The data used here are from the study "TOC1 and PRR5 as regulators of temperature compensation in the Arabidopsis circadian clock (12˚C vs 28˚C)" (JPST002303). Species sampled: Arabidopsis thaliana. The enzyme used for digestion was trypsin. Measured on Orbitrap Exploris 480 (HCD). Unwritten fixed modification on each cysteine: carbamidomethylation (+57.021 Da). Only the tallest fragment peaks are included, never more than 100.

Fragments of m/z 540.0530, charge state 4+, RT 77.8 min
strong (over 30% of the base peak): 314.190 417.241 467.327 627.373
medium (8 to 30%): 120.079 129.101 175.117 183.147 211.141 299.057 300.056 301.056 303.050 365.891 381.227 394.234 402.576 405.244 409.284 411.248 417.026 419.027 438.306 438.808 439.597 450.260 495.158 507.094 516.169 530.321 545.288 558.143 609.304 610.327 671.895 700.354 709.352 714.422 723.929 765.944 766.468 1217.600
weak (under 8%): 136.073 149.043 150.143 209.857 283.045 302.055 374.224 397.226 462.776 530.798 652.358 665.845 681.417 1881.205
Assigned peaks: 120.079 = imm F | 129.101 = a2 | 175.117 = y1 | 314.190 = y5 2+ | 405.244 = y7-H2O 2+ | 417.241 = y3 | 530.321 = y4 | 609.304 = b10 2+ | 627.373 = y5 | 665.845 = b11 2+ | 700.354 = b12-H2O 2+ | 1217.600 = b10
Ranked matches:
1. GVIKREEFEEISIPILER | 90%
Mods: none
Elemental formula: C97H161N25O30
Calculated mass: 2156.1841 Da
Precursor error: -0.6 ppm
Intensity explained: 40%
Bond coverage: 6 of 17
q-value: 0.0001
Residues the ladder does not order: G1-E10, S12-I13, L16-E17